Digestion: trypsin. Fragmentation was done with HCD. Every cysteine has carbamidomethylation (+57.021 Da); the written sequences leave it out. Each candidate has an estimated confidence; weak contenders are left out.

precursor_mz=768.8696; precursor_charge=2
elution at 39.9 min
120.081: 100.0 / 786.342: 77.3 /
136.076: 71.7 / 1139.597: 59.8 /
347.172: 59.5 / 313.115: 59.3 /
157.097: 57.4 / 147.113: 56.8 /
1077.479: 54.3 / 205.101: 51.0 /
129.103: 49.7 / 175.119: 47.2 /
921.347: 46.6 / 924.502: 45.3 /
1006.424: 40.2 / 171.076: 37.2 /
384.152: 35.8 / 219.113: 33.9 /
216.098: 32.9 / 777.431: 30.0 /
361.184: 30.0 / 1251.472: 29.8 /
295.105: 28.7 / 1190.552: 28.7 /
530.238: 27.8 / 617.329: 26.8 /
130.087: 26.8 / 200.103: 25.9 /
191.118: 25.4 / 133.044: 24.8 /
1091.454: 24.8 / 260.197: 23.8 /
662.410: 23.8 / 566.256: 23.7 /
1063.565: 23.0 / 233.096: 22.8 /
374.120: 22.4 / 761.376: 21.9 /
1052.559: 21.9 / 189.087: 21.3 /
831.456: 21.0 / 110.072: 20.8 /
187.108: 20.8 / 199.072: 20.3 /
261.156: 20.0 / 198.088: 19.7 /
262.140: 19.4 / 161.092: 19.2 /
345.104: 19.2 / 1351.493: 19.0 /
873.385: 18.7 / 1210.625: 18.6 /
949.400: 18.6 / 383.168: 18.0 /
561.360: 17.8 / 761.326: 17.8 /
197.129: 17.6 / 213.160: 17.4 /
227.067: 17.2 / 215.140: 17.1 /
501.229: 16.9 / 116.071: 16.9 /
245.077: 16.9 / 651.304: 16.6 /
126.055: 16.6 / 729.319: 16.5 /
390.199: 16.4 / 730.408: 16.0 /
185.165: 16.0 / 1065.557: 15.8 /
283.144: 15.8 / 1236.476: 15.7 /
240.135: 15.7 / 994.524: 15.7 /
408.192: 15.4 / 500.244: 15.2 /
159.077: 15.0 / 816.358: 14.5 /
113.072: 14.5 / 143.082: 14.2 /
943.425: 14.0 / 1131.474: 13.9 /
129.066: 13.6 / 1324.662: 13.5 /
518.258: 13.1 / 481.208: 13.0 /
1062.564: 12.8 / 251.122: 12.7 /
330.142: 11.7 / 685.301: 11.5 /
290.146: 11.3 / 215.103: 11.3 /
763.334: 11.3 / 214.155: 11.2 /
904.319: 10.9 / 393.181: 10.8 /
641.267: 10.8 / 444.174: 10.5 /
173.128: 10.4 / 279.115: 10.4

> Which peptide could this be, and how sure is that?
FAQIGFSQQHMDK [0.99]

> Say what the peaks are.
imm(H) = 110.072, imm(F) = 120.081, y1-H2O = 129.103, y1-NH3 = 130.087, y1 = 147.113, a2 = 191.118, b2 = 219.113, y2 = 262.140, b3-NH3 = 330.142, b3 = 347.172, y3 = 393.181, y4 = 530.238, y5-NH3 = 641.267, y11-NH3++ = 651.304, y7 = 873.385, y9 = 1077.479, y10 = 1190.552

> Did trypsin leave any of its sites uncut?
No site was missed.

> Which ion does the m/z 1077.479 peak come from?
The peak at m/z 1077.479 is y9: the last 9 residues (GFSQQHMDK), charge 1+.

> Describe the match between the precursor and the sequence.
The m/z calculates to 768.8668, so the error is +3.6 ppm.